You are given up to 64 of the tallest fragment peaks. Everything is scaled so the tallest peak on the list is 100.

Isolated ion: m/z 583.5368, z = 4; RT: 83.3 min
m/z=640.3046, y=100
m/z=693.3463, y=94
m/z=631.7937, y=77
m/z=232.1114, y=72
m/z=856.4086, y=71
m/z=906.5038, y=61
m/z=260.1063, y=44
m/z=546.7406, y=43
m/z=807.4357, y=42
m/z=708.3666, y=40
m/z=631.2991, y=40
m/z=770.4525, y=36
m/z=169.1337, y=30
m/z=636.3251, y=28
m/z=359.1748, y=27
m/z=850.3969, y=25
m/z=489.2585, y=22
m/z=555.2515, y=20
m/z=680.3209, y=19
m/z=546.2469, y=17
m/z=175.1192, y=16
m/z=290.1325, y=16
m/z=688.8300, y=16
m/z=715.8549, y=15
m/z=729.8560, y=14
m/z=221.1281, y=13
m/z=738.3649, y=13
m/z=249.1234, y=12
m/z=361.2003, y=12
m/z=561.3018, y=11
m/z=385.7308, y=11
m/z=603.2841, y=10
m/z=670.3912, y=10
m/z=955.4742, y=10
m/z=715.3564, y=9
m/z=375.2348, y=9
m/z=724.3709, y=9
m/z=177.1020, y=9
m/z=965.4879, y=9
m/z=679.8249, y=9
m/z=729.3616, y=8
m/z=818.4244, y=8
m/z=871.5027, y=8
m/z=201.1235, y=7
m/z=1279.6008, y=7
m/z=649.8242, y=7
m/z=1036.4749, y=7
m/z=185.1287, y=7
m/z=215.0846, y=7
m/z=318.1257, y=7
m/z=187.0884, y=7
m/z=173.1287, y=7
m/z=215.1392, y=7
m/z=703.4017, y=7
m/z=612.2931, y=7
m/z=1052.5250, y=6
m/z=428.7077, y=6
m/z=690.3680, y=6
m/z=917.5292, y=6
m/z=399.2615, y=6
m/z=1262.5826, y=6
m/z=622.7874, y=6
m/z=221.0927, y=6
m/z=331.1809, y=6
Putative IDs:
- QGLSHREEGDLGPVYGFQWR (0.90)
Modifications: none
Error: -0.5 ppm
Explained intensity: 53%
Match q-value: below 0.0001
From protein: Thymidylate synthase (NEMVEDRAFT_v1g227987, A7RH38)
Species: Nematostella vectensis
Annotated peaks: 175.1192 -> y1 +R, 361.2003 -> y2 +W, 489.2585 -> y3 +Q, 636.3251 -> y4 +F, 693.3463 -> y5 +G, 856.4086 -> y6 +Y, 428.7077 -> y6^2+, 955.4742 -> y7 +V, 1052.5250 -> y8 +P, 555.2515 -> b10^2+, 1279.6008 -> b12 +LG, 640.3046 -> b12^2+, 688.8300 -> b13^2+ +P, 738.3649 -> b14^2+ +V, 331.1809 -> b6-H2O^2+, 546.2469 -> b10-H2O^2+, 546.7406 -> b10-NH3^2+, 603.2841 -> b11-NH3^2+, 1262.5826 -> b12-NH3, 631.2991 -> b12-H2O^2+, 631.7937 -> b12-NH3^2+, 679.8249 -> b13-H2O^2+, 680.3209 -> b13-NH3^2+, 729.3616 -> b14-H2O^2+, 729.8560 -> b14-NH3^2+, 173.1287 -> internal LS-CO, 201.1235 -> internal LS, 221.0927 -> internal YG

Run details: Material from Nematostella vectensis was analysed. Digest: trypsin. Run on Q Exactive, fragmented with HCD.